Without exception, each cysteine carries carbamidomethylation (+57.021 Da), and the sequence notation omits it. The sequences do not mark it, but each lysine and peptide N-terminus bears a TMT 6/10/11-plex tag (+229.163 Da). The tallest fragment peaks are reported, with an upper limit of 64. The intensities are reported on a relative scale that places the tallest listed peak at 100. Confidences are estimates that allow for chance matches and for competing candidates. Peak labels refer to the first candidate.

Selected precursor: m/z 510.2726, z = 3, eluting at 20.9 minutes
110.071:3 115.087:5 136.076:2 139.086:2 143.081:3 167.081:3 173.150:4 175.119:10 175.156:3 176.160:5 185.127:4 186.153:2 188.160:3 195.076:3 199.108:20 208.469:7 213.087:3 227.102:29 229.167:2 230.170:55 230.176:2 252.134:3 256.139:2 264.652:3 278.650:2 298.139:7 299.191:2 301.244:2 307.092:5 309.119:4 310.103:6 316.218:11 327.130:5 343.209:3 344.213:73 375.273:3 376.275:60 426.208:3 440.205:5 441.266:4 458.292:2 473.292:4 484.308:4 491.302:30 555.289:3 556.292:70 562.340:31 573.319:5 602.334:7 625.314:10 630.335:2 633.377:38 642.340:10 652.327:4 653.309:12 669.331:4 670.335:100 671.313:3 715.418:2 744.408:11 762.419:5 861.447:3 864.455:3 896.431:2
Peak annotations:
- y1, 376.275
- y2, 491.302
- y3, 562.340
- y4, 633.377
- y5, 762.419
- b1, 344.213
- b2, 441.266
- b3, 556.292
- b4, 670.335
- b6, 896.431
- y2-H2O, 473.292
- y5-H2O, 744.408
- b4-H2O, 652.327
- b4-NH3, 653.309
- a1, 316.218
- a4, 642.340
- internal AA-CO, 115.087
- internal AA, 143.081
- internal PE-CO, 199.108
- internal PD, 213.087
- internal PE, 227.102
- internal PEA, 298.139
- internal PDN, 327.130
- tag ion, 230.170
Rank 1: NPDNPEAADK (very strong, 99%)
PTMs: only the fixed ones
Chemical formula: C59[13C]8H107N15[15N]2O23
Monoisotopic mass: 1527.7935 Da
Intensity explained: 80%
Bond coverage: 9 of 9
Organism: Homo sapiens
Order not shown by the fragments: none

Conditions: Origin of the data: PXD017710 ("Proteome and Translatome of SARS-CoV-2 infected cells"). The material is from Homo sapiens. Recorded for this sample: run type: fraction series; material: cells; fraction: 1. The peptides come from proteins digested with trypsin. Spectra were recorded on Q Exactive HF using HCD fragmentation.